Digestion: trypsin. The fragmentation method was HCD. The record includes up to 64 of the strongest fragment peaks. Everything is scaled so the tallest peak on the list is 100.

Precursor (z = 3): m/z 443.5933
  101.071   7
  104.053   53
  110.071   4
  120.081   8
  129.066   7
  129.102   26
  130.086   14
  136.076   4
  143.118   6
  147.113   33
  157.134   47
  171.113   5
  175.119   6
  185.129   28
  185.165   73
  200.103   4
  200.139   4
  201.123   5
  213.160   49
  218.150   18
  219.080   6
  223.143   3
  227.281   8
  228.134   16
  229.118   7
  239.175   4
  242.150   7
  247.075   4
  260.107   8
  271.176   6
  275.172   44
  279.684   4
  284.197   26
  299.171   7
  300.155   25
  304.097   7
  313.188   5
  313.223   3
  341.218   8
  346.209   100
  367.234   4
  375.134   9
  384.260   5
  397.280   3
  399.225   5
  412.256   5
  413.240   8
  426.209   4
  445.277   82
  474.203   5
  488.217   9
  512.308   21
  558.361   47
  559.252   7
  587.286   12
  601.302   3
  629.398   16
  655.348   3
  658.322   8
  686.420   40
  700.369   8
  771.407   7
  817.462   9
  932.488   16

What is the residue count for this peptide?
Residues: 14.

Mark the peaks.
147.113 y1
218.150 y2
275.172 y3
346.209 y4
445.277 y5
223.143 y5 2+
558.361 y6
279.684 y6 2+
629.398 y7
686.420 y8
817.462 y9
932.488 y10
213.160 b2
284.197 b3
397.280 b4
512.308 b5
700.369 b7
771.407 b8
129.102 y1-H2O
130.086 y1-NH3
200.139 y2-H2O
201.123 y2-NH3
185.165 a2
101.071 internal GA-CO
129.066 internal GA
143.118 internal VA-CO
157.134 internal LA-CO
171.113 internal VA
185.129 internal LA
200.103 internal AGA
219.080 internal DM-CO
228.134 internal VAG
229.118 internal LD
242.150 internal GAL
247.075 internal DM
260.107 internal MGA
299.171 internal VAGA
300.155 internal ALD
304.097 internal DMG
341.218 internal GALV
375.134 internal DMGA
413.240 internal LALD
104.053 imm. M

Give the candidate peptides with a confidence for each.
{"VLALDMGALVAGAK": "very high, 99%"}

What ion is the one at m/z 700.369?
mz=700.369; ion=b7; description=the first 7 residues (VLALDMG), charge 1+